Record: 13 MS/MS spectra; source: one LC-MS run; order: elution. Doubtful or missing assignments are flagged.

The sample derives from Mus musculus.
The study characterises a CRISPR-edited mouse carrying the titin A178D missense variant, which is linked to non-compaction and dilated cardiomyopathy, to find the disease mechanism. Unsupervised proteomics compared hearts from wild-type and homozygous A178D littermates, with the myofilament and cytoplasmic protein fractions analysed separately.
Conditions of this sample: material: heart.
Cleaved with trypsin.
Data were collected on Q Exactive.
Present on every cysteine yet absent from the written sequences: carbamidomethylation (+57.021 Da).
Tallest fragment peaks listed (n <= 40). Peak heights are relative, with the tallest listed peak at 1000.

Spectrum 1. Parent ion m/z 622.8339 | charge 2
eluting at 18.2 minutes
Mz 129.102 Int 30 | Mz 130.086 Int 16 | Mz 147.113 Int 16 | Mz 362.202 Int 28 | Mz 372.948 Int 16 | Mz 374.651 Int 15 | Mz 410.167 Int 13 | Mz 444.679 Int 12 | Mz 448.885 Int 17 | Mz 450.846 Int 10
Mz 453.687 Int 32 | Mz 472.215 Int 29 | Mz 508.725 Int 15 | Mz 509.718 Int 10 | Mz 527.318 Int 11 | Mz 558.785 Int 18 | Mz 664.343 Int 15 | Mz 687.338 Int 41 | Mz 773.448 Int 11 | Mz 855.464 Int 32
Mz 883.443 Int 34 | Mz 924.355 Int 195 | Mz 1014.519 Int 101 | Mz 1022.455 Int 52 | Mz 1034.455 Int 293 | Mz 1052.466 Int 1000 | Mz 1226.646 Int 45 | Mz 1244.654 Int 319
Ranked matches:
#1 READSKPVSQK - 0.90
Calculated monoisotopic mass: 1243.6521 Da
Neutral mass: 1243.653 Da
Peak identities:
precursor 1244.654
b6 687.338
y1-H2O 129.102
b4 472.215
y3 362.202
y1-NH3 130.086
y1 147.113
y7 773.448

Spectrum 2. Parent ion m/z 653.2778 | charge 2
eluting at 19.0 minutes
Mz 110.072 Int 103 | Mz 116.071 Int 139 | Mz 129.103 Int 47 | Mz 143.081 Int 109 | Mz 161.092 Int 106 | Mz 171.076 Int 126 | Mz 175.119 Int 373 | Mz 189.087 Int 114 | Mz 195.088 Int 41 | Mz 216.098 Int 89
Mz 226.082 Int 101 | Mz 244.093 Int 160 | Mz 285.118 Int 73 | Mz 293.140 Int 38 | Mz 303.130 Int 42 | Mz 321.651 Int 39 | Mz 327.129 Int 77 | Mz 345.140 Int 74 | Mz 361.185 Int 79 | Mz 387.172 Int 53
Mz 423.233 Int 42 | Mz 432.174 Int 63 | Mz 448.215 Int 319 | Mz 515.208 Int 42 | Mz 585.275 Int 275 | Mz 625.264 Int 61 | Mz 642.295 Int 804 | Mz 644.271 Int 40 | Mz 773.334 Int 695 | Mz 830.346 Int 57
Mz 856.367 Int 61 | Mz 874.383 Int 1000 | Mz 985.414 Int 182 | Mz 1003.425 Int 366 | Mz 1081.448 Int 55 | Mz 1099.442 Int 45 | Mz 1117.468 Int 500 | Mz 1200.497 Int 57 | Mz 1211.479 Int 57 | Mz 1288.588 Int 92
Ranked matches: no peptide assigned
Neutral mass: 1304.541 Da

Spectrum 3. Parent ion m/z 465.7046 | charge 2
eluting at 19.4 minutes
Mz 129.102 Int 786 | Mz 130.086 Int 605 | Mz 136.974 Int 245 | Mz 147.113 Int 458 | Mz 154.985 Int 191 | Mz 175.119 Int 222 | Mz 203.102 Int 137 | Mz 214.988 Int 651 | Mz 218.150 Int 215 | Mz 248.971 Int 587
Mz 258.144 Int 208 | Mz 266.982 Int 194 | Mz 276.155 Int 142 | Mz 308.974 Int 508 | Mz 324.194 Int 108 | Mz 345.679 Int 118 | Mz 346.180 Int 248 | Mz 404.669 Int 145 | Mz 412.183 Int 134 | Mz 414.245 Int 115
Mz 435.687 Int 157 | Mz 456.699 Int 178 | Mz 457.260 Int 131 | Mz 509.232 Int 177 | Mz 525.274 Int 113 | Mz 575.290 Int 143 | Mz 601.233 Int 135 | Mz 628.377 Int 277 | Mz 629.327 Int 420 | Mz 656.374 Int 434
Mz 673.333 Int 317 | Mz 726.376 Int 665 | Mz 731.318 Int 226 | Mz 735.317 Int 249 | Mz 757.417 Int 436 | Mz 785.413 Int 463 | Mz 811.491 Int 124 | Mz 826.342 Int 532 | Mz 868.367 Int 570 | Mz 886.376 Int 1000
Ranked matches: none found
Neutral mass: 929.395 Da

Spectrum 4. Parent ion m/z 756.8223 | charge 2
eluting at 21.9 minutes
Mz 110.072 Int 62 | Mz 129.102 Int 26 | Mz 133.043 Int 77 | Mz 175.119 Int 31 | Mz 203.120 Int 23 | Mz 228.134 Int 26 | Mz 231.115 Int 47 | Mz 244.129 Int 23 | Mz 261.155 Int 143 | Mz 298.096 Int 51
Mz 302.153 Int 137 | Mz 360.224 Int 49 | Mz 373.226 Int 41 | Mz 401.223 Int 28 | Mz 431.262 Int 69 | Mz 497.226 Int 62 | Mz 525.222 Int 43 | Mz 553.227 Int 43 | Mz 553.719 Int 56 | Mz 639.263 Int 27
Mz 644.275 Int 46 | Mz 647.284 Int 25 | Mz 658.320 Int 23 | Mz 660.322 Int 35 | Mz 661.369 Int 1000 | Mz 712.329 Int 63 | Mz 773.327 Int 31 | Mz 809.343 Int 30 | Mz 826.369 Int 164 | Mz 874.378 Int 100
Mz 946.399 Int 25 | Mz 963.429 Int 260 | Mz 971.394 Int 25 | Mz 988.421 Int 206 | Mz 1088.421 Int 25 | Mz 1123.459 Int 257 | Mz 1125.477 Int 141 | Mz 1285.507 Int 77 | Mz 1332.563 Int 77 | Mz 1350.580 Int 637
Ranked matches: unassigned
Neutral mass: 1511.630 Da

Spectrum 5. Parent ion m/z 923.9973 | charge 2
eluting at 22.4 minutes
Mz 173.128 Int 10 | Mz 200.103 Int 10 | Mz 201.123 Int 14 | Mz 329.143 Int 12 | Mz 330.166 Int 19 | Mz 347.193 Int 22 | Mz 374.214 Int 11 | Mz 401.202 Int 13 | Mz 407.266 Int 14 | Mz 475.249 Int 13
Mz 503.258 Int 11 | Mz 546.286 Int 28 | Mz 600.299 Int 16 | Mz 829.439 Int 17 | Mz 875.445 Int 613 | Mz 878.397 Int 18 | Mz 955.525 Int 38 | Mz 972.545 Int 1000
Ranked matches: not identified
Neutral mass: 1845.980 Da

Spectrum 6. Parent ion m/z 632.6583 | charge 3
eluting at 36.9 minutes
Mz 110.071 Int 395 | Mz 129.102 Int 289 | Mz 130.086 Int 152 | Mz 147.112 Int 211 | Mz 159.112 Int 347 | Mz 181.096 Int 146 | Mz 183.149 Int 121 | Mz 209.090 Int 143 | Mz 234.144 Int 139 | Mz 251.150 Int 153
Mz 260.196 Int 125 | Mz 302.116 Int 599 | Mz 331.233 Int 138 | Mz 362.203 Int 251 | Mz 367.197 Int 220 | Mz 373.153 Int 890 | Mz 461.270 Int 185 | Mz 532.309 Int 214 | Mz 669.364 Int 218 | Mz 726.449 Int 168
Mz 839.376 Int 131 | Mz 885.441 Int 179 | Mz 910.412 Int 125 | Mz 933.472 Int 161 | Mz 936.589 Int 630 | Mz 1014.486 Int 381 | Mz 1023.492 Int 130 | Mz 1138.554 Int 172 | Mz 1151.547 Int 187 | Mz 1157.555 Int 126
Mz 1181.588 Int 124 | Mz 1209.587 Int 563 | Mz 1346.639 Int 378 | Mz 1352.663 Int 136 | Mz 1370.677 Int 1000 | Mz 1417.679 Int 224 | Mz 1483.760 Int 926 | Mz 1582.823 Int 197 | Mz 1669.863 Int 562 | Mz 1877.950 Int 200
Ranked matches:
#1 EPSVIGRPDFEHAVGASK - 0.99
Calculated monoisotopic mass: 1894.9537 Da
Neutral mass: 1894.953 Da
Peak identities:
y13 1370.677
y14 1483.760
b11-H2O 1209.587
y16 1669.863
imm. H 110.071
b12-H2O 1346.639
y1-H2O 129.102
y4 362.203
b13-H2O 1417.679
y7 669.364
y6 532.309
y1 147.112
y15 1582.823
y5 461.270
b9-H2O 933.472
y1-NH3 130.086
b2-H2O 209.090
y2 234.144
y13-H2O 1352.663
y11 1157.555

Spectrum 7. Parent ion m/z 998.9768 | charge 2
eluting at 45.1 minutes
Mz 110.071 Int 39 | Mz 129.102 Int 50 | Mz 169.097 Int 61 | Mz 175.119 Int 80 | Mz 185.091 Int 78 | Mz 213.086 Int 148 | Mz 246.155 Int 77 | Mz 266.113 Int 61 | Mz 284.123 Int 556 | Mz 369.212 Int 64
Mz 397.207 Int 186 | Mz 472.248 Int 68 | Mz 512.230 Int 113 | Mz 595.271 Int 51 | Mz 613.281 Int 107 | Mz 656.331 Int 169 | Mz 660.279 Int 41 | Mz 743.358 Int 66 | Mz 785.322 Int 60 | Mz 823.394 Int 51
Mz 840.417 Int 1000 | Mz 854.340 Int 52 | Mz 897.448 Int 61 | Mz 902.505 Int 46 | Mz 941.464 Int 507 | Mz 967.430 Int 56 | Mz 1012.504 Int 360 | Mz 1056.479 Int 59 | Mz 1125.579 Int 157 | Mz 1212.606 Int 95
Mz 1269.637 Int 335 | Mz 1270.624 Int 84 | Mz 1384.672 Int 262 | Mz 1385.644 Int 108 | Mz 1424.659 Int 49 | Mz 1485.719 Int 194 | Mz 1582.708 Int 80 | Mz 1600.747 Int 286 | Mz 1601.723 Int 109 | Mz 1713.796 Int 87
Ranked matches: not identified
Neutral mass: 1995.939 Da

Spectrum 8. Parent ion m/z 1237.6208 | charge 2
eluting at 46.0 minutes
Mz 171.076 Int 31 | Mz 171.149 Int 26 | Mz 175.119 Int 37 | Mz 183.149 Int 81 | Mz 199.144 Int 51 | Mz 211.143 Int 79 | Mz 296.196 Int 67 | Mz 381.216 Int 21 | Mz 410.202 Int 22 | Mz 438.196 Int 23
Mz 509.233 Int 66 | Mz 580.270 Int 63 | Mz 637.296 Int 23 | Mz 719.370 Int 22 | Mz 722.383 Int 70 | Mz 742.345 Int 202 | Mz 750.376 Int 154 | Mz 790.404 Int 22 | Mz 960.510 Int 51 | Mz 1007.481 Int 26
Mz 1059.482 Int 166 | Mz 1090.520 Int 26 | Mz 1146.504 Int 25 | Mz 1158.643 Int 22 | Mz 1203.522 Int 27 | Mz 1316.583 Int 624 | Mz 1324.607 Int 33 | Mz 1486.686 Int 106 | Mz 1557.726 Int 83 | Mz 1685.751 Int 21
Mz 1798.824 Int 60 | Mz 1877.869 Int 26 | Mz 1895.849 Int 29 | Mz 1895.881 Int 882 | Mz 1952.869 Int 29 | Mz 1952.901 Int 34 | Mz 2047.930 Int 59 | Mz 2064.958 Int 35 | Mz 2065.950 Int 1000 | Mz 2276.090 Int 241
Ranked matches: no reliable match
Neutral mass: 2473.227 Da

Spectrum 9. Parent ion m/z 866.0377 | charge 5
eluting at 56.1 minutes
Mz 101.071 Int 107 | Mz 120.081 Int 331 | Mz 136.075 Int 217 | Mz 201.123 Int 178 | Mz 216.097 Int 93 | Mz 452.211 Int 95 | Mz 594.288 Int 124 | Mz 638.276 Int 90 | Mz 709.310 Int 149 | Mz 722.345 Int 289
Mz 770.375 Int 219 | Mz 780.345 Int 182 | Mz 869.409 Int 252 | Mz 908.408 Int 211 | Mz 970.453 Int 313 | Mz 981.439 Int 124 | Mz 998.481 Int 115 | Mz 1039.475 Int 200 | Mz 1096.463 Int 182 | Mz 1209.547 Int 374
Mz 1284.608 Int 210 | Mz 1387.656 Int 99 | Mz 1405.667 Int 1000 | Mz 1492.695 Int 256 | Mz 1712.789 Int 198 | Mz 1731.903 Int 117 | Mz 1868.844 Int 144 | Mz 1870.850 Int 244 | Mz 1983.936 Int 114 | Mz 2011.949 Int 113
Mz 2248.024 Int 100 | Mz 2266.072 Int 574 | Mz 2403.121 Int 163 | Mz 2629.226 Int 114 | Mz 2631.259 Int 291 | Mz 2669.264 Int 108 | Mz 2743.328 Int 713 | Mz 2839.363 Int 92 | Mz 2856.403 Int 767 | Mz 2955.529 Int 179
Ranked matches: unknown
Neutral mass: 4325.152 Da

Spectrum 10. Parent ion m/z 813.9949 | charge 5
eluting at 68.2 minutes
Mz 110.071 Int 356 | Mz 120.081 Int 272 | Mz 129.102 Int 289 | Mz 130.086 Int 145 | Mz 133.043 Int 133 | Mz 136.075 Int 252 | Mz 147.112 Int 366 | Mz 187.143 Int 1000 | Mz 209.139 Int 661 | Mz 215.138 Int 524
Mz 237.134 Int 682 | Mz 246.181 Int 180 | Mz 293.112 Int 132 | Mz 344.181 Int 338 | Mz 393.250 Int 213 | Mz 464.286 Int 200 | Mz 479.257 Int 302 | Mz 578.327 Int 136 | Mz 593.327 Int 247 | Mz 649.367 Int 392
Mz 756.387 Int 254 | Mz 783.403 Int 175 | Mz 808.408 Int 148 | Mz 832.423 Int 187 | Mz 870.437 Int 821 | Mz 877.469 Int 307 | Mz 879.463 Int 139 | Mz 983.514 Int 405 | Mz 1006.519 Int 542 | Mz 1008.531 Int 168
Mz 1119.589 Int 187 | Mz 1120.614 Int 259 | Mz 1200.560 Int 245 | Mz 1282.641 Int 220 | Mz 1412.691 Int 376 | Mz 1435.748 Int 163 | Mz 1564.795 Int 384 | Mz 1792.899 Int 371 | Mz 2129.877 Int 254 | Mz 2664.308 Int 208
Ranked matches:
#1 HVLATLGERLTEDEVEKLMAGQEDSNGCINYEAFVK - 0.90
Calculated monoisotopic mass: 4064.9459 Da
Neutral mass: 4064.938 Da
Peak identities:
internal TL-CO 187.143
y7 870.437
b2 237.134
a2 209.139
internal TL 215.138
y8 983.514
b14 1564.795
b16 1792.899
y1 147.112
imm. H 110.071
internal LTE 344.181
b13^3 479.257
y1-H2O 129.102
imm. F 120.081
y6 756.387
imm. Y 136.075
y5 593.327
y10 1200.560
y3 393.250
y4 464.286
b15^2 832.423
y2 246.181
b18-H2O^2 1008.531
b13 1435.748
y1-NH3 130.086
imm. C(cam) 133.043
internal YE 293.112

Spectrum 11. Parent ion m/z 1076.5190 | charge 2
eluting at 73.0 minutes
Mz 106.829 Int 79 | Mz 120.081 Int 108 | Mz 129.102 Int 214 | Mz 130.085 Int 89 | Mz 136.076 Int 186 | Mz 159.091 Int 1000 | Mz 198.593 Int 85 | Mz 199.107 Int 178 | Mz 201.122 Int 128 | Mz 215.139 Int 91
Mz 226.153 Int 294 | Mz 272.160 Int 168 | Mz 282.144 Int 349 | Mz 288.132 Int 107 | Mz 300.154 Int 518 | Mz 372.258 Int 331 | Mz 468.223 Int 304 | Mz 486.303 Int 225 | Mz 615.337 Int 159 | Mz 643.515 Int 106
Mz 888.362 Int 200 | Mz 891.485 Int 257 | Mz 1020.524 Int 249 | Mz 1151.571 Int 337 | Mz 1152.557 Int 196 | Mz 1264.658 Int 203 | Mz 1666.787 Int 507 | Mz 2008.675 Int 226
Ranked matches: no confident match
Neutral mass: 2151.023 Da

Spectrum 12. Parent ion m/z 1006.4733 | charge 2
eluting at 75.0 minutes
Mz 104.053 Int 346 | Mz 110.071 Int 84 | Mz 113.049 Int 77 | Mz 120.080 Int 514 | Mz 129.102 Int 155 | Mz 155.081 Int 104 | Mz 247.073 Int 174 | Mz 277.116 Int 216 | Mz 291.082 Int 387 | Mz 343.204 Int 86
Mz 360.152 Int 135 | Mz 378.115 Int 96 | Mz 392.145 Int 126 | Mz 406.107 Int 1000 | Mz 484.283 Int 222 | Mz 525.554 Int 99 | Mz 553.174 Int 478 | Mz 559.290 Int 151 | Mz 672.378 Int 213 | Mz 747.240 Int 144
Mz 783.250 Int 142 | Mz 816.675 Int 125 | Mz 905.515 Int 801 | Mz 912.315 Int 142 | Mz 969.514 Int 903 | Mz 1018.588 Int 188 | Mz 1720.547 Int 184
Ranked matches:
#1 EFDEDAEDRLVNEKFR - 0.60
Neutral mass: 2010.932 Da
Peak identities:
y7 905.515
imm. F 120.080
b2 277.116
b3 392.145

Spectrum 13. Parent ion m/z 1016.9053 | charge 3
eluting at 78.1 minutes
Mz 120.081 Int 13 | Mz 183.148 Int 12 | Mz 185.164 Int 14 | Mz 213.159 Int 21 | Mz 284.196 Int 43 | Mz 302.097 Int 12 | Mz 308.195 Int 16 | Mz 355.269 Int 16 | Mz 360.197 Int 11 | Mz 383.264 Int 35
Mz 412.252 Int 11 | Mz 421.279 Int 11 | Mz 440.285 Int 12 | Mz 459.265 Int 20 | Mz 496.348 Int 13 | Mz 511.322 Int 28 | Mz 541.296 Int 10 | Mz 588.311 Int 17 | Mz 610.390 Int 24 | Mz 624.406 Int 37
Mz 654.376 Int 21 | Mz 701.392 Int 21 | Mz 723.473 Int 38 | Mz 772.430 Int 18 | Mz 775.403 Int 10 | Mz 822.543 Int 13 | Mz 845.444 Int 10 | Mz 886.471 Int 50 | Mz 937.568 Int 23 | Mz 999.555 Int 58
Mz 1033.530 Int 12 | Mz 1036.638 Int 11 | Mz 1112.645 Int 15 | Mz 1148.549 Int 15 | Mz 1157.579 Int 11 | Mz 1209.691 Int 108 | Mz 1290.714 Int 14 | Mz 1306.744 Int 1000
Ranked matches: unknown
Neutral mass: 3047.694 Da